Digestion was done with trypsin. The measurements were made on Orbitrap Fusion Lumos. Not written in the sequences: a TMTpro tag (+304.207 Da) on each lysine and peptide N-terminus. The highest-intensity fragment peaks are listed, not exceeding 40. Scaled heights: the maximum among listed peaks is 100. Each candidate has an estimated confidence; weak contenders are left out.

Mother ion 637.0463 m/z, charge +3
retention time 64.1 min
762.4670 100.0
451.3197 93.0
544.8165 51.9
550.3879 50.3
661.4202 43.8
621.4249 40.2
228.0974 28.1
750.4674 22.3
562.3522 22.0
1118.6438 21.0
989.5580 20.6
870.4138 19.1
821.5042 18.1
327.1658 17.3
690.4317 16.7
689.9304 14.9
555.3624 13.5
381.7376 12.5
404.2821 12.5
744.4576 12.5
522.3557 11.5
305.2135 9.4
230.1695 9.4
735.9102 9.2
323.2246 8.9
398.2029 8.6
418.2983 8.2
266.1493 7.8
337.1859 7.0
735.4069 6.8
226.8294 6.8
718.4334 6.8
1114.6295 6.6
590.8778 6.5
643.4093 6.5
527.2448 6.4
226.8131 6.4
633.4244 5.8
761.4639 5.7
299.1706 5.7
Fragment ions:
- 451.3197: y1 +K
- 550.3879: y2 +V
- 621.4249: y3 +A
- 750.4674: y4 +E
- 821.5042: y5 +A
- 404.2821: b1 +V
- 562.3522: b3 +GT
- 661.4202: b4 +V
- 762.4670: b5 +T
- 989.5580: b7 +P[+15.9949]N
- 643.4093: b4-H2O
- 744.4576: b5-H2O
- 633.4244: a4
- 228.0974: P[+15.9949]N internal
- 327.1658: P[+15.9949]NV internal
- 398.2029: P[+15.9949]NVA internal
- 527.2448: P[+15.9949]NVAE internal
- 305.2135: cleaved tag
Call: VGTVTP[+15.9949]NVAEAVK
Probability: 0.75
Measured neutral mass: 1908.117 Da